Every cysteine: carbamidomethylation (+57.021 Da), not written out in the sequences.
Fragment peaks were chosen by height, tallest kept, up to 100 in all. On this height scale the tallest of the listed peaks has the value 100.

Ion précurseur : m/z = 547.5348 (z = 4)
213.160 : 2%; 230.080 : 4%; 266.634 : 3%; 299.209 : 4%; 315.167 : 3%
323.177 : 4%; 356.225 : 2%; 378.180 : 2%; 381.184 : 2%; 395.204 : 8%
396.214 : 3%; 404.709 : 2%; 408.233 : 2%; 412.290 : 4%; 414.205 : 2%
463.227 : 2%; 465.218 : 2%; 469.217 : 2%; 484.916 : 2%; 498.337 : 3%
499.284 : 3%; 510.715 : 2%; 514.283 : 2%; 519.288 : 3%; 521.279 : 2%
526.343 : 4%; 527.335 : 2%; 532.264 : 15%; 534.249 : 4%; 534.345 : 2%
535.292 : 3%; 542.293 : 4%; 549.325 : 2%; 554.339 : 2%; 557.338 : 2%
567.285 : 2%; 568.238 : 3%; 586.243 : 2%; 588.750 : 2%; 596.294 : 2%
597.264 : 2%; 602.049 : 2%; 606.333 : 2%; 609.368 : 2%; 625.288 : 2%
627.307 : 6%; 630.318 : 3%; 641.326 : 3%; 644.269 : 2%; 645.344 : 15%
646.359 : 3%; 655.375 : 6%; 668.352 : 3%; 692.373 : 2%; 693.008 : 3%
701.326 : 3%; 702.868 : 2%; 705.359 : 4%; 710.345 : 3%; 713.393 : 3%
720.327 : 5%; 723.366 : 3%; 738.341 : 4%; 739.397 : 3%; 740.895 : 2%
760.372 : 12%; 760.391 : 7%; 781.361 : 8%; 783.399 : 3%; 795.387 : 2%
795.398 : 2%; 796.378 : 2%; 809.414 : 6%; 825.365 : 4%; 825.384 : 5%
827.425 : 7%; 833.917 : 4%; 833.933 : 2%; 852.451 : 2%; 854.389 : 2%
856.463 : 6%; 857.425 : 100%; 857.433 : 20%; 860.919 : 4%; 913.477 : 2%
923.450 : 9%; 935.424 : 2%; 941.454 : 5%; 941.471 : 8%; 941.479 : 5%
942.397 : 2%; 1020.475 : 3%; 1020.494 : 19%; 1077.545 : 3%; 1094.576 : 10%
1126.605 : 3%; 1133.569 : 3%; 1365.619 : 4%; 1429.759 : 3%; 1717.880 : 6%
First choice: KAVIGGEGN[Deamidated]GGIIYPDLHYGR, strong
Modifications: deamidation on N9
Precursor error: -0.9 ppm
Share of listed intensity explained: 49%
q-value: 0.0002
Protein match: Phosphoglucosamine mutase (glmM, A0A3M7TDI4)
Residues the ladder does not order: K1-V3, G8-N9, Y19-R21
Assignments: 857.43 y7 | 1020.49 y8 | 532.26 y4 | 645.34 y5 | 760.37 y6 | 923.45 b11-H2O | 941.47 b11 | 395.20 y3 | 827.43 b9 | 655.38 b7 | 809.41 b9-H2O | 526.34 b6 | 299.21 b3 | 323.18 y5++ | 412.29 b4 | 1133.57 y9 | 266.63 y4++ | 630.32 y18+++ | 498.34 a6 | 913.48 a11 | 378.18 y3-NH3 | 463.23 int. PDLH | 567.29 y9++ | 213.16 int. VI

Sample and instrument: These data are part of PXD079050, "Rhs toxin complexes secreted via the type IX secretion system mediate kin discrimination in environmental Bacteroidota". The sample under study is from Chryseobacterium nematophagum. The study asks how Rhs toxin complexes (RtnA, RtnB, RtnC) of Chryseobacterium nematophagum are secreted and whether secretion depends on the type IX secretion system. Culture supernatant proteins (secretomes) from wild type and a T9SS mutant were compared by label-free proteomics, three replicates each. Protease for the digest: trypsin. Which instrument? timsTOF HT.